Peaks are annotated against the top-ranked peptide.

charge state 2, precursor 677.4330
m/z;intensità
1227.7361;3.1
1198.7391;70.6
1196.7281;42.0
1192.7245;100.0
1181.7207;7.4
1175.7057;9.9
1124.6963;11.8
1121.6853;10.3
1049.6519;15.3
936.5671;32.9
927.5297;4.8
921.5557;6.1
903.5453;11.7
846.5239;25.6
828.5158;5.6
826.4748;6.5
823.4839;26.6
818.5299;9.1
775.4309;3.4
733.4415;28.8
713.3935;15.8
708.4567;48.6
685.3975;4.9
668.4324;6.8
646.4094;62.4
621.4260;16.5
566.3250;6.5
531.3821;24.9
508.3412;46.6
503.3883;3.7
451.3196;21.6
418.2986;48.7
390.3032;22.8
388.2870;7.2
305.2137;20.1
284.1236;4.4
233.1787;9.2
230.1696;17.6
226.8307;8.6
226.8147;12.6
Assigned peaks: 305.21 [whole tag] | 390.30 [a1] | 418.30 [b1] | 451.32 [y1] | 503.39 [a2] | 508.34 [y2] | 531.38 [b2] | 621.43 [y3] | 646.41 [b3] | 668.43 [precursor-H2O++] | 708.46 [y4] | 733.44 [b4] | 818.53 [a5] | 823.48 [y5] | 828.52 [b5-H2O] | 846.52 [b5] | 903.55 [b6] | 936.57 [y6]
Proposed sequence: (tmtpro)-LLDSLGK(tmtpro)
Confidence: 0.99
PTMs: a TMTpro tag on the N-terminus and a TMTpro tag on K7 | Elemental formula: C49[13C]14H110N10[15N]4O17 | Precursor error: -0.7 ppm | Share of listed intensity explained: 55% | Backbone bonds with an ion: 6 of 6 | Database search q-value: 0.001 | Observed mass: 1352.851 Da | Stretches of unproven order: none

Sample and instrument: Peptides were generated by digestion with trypsin. Instrument: Orbitrap Fusion Lumos.